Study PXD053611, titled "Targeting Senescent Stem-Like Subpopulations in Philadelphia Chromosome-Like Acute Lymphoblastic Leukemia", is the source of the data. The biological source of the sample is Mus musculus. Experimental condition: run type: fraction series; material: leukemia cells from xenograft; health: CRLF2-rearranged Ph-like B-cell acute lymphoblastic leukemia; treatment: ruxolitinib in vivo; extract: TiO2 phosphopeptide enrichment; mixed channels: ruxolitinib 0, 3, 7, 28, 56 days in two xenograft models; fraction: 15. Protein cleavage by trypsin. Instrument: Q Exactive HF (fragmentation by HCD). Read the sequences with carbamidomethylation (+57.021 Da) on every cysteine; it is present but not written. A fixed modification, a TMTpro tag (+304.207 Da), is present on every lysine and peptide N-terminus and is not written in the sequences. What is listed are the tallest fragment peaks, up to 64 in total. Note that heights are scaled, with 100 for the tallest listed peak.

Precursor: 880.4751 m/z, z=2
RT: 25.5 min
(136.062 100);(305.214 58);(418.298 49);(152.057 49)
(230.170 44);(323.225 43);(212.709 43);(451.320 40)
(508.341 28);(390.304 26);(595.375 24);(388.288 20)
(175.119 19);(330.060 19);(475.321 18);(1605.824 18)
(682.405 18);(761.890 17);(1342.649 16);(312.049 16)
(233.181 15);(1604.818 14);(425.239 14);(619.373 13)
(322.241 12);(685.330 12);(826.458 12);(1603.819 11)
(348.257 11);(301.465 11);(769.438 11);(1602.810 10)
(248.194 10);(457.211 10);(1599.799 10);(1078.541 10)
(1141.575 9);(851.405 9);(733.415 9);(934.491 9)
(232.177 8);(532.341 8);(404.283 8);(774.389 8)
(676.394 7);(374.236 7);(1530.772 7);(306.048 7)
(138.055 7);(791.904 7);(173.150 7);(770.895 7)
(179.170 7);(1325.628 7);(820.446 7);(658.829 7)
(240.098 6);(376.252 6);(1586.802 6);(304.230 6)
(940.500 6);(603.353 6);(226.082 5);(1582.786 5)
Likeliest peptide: LGGSGGSNGSSSGK
Certainty: almost certain, 99%
Close rivals: nothing close
Molecular formula: C59[13C]14H124N18[15N]4O27
Calculated mass: 1758.9357 Da
Precursor error: -0.1 ppm
Cleavages seen: 13 of 13
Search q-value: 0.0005
Protein: RNA-binding protein 15 (Rbm15, Q0VBL3)
Residues: 74-87
Species: Mus musculus
Neutral mass: 1758.936 Da
Order taken from the database: none
Peak labels: y1 (451.320), y2 (508.341), y3 (595.375), y4 (682.405), y5 (769.438), y6 (826.458), y7 (940.500), y10 (1141.575), y13 (1342.649), b1 (418.298), b2 (475.321), b3 (532.341), b4 (619.373), b5 (676.394), b6 (733.415), b7 (820.446), b8 (934.491), b10 (1078.541), y13-NH3 (1325.628), a1 (390.304), whole tag (305.214)